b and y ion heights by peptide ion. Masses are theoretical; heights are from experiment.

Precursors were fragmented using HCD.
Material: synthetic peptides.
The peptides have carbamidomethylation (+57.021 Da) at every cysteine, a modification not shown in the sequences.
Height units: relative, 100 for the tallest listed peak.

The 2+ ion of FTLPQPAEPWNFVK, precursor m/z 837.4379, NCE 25
147.113 (5) (y1),
246.181 (3) (y2),
249.123 (8) (b2),
362.207 (3) (b3),
459.260 (2) (b4),
544.282 (15) (y9 2+),
587.319 (6) (b5),
608.311 (2) (y10 2+),
656.838 (100) (y11 2+),
713.380 (20) (y12 2+),
790.425 (18) (y6),
884.451 (2) (b8),
919.467 (2) (y7),
990.504 (3) (y8),
1087.557 (100) (y9),
1215.616 (3) (y10),
1312.668 (40) (y11),
1425.753 (2) (y12)

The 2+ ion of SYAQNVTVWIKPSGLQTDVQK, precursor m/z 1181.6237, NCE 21
275.171 (13) (y2),
374.240 (25) (y3),
450.198 (10) (b4),
489.267 (8) (y4),
564.241 (8) (b5),
590.314 (11) (y5),
663.310 (27) (b6),
764.357 (10) (b7),
863.426 (27) (b8),
957.028 (8) (y17 2+),
1021.057 (8) (y18 2+),
1049.505 (19) (b9),
1056.576 (14) (y19 2+),
1072.563 (100) (y10),
1108.571 (18) (b20 2+),
1162.589 (41) (b10),
1200.658 (65) (y11),
1290.684 (15) (b11),
1313.742 (26) (y12),
1499.822 (61) (y13),
1598.890 (16) (y14),
1699.938 (24) (y15),
1989.008 (10) (b18)

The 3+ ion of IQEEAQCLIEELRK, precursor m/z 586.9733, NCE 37
147.113 (5) (y1),
242.150 (30) (b2),
303.214 (14) (y2),
337.695 (2) (y5 2+),
371.193 (6) (b3),
394.237 (5) (y6 2+),
416.298 (36) (y3),
450.779 (2) (y7 2+),
500.235 (5) (b4),
530.795 (10) (y8 2+),
545.341 (37) (y4),
571.272 (8) (b5),
594.824 (5) (y9 2+),
630.342 (10) (y10 2+),
674.383 (100) (y5),
694.864 (6) (y11 2+),
699.331 (5) (b6),
759.385 (6) (y12 2+),
787.467 (88) (y6),
823.414 (1) (y13 2+),
859.361 (4) (b7),
900.551 (43) (y7),
972.445 (1) (b8),
1060.582 (55) (y8),
1188.641 (15) (y9),
1259.678 (13) (y10),
1388.720 (5) (y11),
1517.763 (1) (y12)

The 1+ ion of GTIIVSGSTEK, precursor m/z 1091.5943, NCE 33
147.113 (5) (y1),
272.160 (46) (b3),
276.155 (10) (y2),
377.203 (17) (y3),
385.245 (59) (b4),
464.235 (26) (y4),
484.313 (17) (b5),
521.257 (59) (y5),
571.345 (6) (b6),
608.289 (100) (y6),
707.357 (59) (y7),
820.441 (29) (y8),
933.525 (7) (y9)

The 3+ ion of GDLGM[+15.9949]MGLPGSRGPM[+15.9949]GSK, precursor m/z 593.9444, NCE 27
147.113 (8) (y1),
173.056 (3) (b2),
234.145 (2) (y2),
268.131 (1) (y5 2+),
286.140 (6) (b3),
291.166 (1) (y3),
343.161 (6) (b4),
446.719 (1) (y9 2+),
490.197 (8) (b5),
495.245 (47) (y10 2+),
551.787 (7) (y11 2+),
580.298 (65) (y12 2+),
592.276 (1) (y6),
621.237 (3) (b6),
645.818 (67) (y13 2+),
719.336 (33) (y14 2+),
747.847 (100) (y15 2+),
804.389 (10) (y16 2+),
892.431 (1) (y9),
989.483 (14) (y10)

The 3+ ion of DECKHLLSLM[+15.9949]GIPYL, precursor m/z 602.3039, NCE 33
132.102 (60) (y1),
245.077 (11) (b2),
295.165 (51) (y2),
335.634 (1) (b5 2+),
392.218 (100) (y3),
405.107 (6) (b3),
448.718 (3) (b7 2+),
492.234 (8) (b8 2+),
533.202 (1) (b4),
548.776 (12) (b9 2+),
622.294 (15) (b10 2+),
650.805 (48) (b11 2+),
670.261 (2) (b5),
707.347 (14) (b12 2+),
755.873 (1) (b13 2+),
783.345 (8) (b6),
896.429 (9) (b7),
983.461 (4) (b8),
1096.546 (3) (b9)

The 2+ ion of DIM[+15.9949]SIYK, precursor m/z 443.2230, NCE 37
147.113 (43) (y1),
229.118 (18) (b2),
310.176 (100) (y2),
376.154 (12) (b3),
423.260 (12) (y3),
463.186 (2) (b4),
510.292 (30) (y4),
657.328 (34) (y5)

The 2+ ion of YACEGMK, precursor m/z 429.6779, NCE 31
147.113 (35) (y1),
235.108 (12) (b2),
278.153 (7) (y2),
335.175 (29) (y3),
464.217 (15) (y4),
624.248 (90) (y5),
695.285 (100) (y6)

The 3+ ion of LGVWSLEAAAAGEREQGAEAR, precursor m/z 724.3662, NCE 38
171.113 (19) (b2),
175.119 (27) (y1),
246.156 (54) (y2),
252.132 (1) (y5 2+),
270.181 (10) (b3),
316.162 (2) (y6 2+),
375.199 (2) (y3),
446.236 (1) (y4),
456.261 (9) (b4),
458.733 (10) (y8 2+),
503.257 (6) (y5),
523.255 (1) (y9 2+),
543.293 (5) (b5),
551.765 (7) (y10 2+),
587.284 (11) (y11 2+),
622.803 (17) (y12 2+),
631.316 (11) (y6),
658.321 (21) (y13 2+),
693.840 (56) (y14 2+),
758.361 (59) (y15 2+),
760.358 (7) (y7),
814.903 (44) (y16 2+),
858.419 (100) (y17 2+),
916.460 (3) (y8),
951.459 (52) (y18 2+),
1000.993 (3) (y19 2+),
1029.504 (11) (y20 2+),
1255.632 (1) (b13)

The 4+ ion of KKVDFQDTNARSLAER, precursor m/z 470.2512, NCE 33
129.102 (16) (b2 2+),
175.119 (20) (y1),
236.150 (1) (b4 2+),
257.197 (2) (b2),
304.162 (2) (y2),
309.684 (10) (b5 2+),
356.266 (2) (b3),
366.212 (2) (y6 2+),
373.713 (1) (b6 2+),
375.199 (8) (y3),
401.730 (10) (y7 2+),
431.227 (1) (b7 2+),
458.752 (33) (y8 2+),
464.241 (7) (b12 3+),
471.293 (6) (b4),
488.283 (3) (y4),
509.275 (63) (y9 2+),
541.269 (1) (y14 3+),
566.789 (100) (y10 2+),
575.315 (7) (y5),
583.967 (2) (y15 3+),
618.361 (6) (b5),
630.818 (23) (y11 2+),
704.352 (5) (y12 2+),
761.866 (3) (y13 2+),
811.400 (2) (y14 2+)

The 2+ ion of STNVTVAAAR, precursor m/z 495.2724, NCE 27
175.119 (2) (y1),
189.087 (12) (b2),
246.156 (2) (y2),
294.677 (1) (y6 2+),
303.130 (22) (b3),
317.193 (5) (y3),
344.211 (1) (y7 2+),
388.230 (22) (y4),
401.233 (1) (y8 2+),
402.198 (10) (b4),
451.756 (1) (y9 2+),
487.299 (28) (y5),
503.246 (3) (b5),
588.346 (100) (y6),
602.314 (1) (b6),
673.352 (1) (b7),
687.415 (20) (y7),
801.458 (29) (y8),
902.505 (1) (y9)

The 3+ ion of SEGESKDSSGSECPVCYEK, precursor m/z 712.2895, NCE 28
147.113 (6) (y1),
217.082 (38) (b2),
274.103 (8) (b3),
276.155 (5) (y2),
398.189 (25) (y6 2+),
403.146 (5) (b4),
439.219 (9) (y3),
478.204 (18) (y7 2+),
482.696 (1) (b10 2+),
490.178 (2) (b5),
526.212 (3) (b11 2+),
542.726 (1) (y8 2+),
586.242 (1) (y9 2+),
590.734 (4) (b12 2+),
599.249 (27) (y4),
618.273 (2) (b6),
670.749 (3) (b13 2+),
698.318 (8) (y5),
719.275 (1) (b14 2+),
733.300 (3) (b7),
768.810 (1) (b15 2+),
795.371 (100) (y6),
820.332 (4) (b8),
823.345 (3) (y14 2+),
848.825 (1) (b16 2+),
866.861 (7) (y15 2+),
907.364 (4) (b9),
931.383 (2) (y16 2+),
955.401 (29) (y7),
959.893 (33) (y17 2+),
964.385 (12) (b10),
1024.415 (1) (y18 2+),
1051.417 (6) (b11),
1084.444 (6) (y8),
1171.476 (2) (y9),
1180.460 (13) (b12),
1228.497 (3) (y10),
1315.529 (1) (y11),
1340.491 (4) (b13),
1402.561 (2) (y12),
1517.588 (2) (y13)

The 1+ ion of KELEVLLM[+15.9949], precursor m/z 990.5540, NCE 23
166.053 (1) (y1),
258.145 (1) (b2),
279.137 (2) (y2),
371.229 (2) (b3),
392.221 (2) (y3),
491.290 (5) (y4),
500.271 (8) (b4),
599.340 (38) (b5),
620.332 (3) (y5),
712.424 (57) (b6),
733.416 (5) (y6),
825.508 (100) (b7),
862.459 (3) (y7)